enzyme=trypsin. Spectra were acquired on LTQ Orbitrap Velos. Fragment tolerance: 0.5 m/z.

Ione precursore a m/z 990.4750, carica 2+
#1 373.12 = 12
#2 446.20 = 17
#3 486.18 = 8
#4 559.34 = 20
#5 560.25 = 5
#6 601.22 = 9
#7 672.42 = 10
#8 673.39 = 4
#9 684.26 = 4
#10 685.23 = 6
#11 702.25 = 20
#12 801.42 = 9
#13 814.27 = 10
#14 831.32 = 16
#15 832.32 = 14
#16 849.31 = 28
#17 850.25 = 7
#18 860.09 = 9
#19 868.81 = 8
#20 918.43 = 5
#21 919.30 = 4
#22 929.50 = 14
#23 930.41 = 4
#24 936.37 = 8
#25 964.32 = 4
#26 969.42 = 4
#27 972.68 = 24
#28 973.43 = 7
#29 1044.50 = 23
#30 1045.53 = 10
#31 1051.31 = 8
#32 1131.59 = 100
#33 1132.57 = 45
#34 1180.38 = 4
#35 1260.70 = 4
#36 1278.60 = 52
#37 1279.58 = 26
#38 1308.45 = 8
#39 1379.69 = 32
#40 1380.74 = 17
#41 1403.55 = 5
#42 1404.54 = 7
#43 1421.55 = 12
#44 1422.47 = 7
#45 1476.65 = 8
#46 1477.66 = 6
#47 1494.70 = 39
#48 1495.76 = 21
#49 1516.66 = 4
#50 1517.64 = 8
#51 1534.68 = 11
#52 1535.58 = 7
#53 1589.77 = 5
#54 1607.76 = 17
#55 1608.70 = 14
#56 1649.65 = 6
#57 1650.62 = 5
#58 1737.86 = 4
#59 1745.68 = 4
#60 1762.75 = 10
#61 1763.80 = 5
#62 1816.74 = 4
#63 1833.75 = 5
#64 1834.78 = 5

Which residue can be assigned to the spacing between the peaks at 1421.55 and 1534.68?
Measured gap 113.13 versus residue mass 113.08: a match to leucine or isoleucine (L/I).

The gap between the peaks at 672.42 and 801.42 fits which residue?
The separation is 129.00, consistent with glutamate (E) at residue mass 129.04.

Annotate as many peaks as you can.
y4+: 446.20
y5+: 559.34
y6+: 672.42
y7+: 801.42
y8+: 929.50
y9+: 1044.50
y10+: 1131.59
y11+: 1278.60
y12+: 1379.69
y13+: 1494.70
y14+: 1607.76
y15++: 868.81
b3+: 373.12
b4+: 486.18
b5+: 601.22
b6+: 702.25
b7+: 849.31
b8+: 936.37
b9+: 1051.31
b11+: 1308.45
b12+: 1421.55
b13+: 1534.68
b14+: 1649.65
b15+: 1762.75
b16+: 1833.75
y11-H2O+: 1260.70
y13-H2O+: 1476.65
y14-H2O+: 1589.77
y15-H2O++: 860.09
b6-H2O+: 684.26
b6-NH3+: 685.23
b7-H2O+: 831.32
b8-H2O+: 918.43
b12-H2O+: 1403.55
b12-NH3+: 1404.54
b13-H2O+: 1516.66
b13-NH3+: 1517.64
b15-NH3+: 1745.68
b16-NH3+: 1816.74
y5+ M+1: 560.25
y6+ M+1: 673.39
b7+ M+1: 850.25
y8+ M+1: 930.41
y9+ M+1: 1045.53
y10+ M+1: 1132.57
y11+ M+1: 1279.58
y12+ M+1: 1380.74
b12+ M+1: 1422.47
y13+ M+1: 1495.76
b13+ M+1: 1535.58
y14+ M+1: 1608.70
b14+ M+1: 1650.62
b15+ M+1: 1763.80
b16+ M+1: 1834.78

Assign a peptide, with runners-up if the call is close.
NEELDTFSDQEILDLAK
P(correct): 0.99
Other possibilities: none close

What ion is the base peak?
You are looking at y10+ at m/z 1131.59, which corresponds to the last 10 residues (SDQEILDLAK), charge 1+.